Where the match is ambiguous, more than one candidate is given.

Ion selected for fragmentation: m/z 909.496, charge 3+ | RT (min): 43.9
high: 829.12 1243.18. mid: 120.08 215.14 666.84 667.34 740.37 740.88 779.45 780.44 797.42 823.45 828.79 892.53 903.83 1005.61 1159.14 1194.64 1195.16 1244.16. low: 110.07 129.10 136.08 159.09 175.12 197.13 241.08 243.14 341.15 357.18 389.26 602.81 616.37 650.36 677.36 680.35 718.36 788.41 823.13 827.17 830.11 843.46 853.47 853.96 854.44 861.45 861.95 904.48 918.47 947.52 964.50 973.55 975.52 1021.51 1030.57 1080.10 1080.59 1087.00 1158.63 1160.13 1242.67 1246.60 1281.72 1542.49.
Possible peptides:
1. ELPAGTVDRLHQEQFLIYQVLTR (prob. 90%)
Observed mass: 2725.466 Da
Annotated peaks:
110.07	imm(H)
120.08	imm(F)
136.08	imm(Y)
175.12	y1
215.14	a2
243.14	b2
389.26	y3
616.37	y5
650.36	b7-H2O
779.45	y6
828.79	y21(3+)
861.45	b15(2+)
861.95	b15(2+)+i
892.53	y7
903.83	precursor-NH3(3+)
1005.61	y8
1158.63	y19(2+)
1159.14	y19(2+)+i
1242.67	y21(2+)

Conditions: The sample originates from Desulfofundulus sp. TPOSR. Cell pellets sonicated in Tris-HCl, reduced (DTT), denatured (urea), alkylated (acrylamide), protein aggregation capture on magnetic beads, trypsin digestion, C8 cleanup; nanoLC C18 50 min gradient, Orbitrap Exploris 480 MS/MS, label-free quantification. The sample: strain: TPOSR (DSM 110707); genome: GCF_011393055.1; material: cells; treatment: lactate (20 mM) as electron donor; time: mid-exponential phase. enzyme=trypsin. Fragmentation: HCD; instrument: Orbitrap Exploris 480.